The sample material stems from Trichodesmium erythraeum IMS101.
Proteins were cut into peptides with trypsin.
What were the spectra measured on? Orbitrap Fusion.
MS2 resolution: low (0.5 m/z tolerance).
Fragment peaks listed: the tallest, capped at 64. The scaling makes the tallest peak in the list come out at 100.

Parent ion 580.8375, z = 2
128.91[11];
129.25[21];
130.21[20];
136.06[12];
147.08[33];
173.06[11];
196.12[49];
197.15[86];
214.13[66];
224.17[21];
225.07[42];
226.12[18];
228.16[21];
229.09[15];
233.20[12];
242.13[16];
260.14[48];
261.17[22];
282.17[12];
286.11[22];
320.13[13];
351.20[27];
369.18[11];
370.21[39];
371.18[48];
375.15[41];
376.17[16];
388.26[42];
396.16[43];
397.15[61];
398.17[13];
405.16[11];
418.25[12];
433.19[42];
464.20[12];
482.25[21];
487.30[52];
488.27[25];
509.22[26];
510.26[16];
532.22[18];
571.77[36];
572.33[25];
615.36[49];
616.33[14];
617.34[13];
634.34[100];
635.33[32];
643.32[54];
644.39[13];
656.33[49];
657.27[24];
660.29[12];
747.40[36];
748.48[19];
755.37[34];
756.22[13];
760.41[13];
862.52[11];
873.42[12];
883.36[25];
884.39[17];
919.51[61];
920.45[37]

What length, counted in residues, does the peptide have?
The peptide is 10 residues long.

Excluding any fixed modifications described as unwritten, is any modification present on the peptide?
Nope.

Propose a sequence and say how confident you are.
QLGDIFVQLK
Est. probability: 99%

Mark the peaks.
147.08 → y1
214.13 → a2
224.17 → b2-H2O
225.07 → b2-NH3
242.13 → b2
260.14 → y2
282.17 → b3-NH3
370.21 → y3-H2O
388.26 → y3
396.16 → b4-H2O
397.15 → b4-NH3
398.17 → b4-NH3 13C
487.30 → y4
509.22 → b5-H2O
571.77 → p-H2O++
634.34 → y5
635.33 → y5 13C
656.33 → b6-H2O
747.40 → y6
748.48 → y6 13C
755.37 → b7-H2O
756.22 → b7-H2O 13C
862.52 → y7
873.42 → a8
883.36 → b8-H2O
919.51 → y8
920.45 → y8 13C

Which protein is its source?
TPR repeat (Tery_0116, Q11A61), residues 120 to 129.

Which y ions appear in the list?
y1, y2, y3, y4, y5, y6, y7 and y8.

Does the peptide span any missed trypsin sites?
Missed cleavages: none.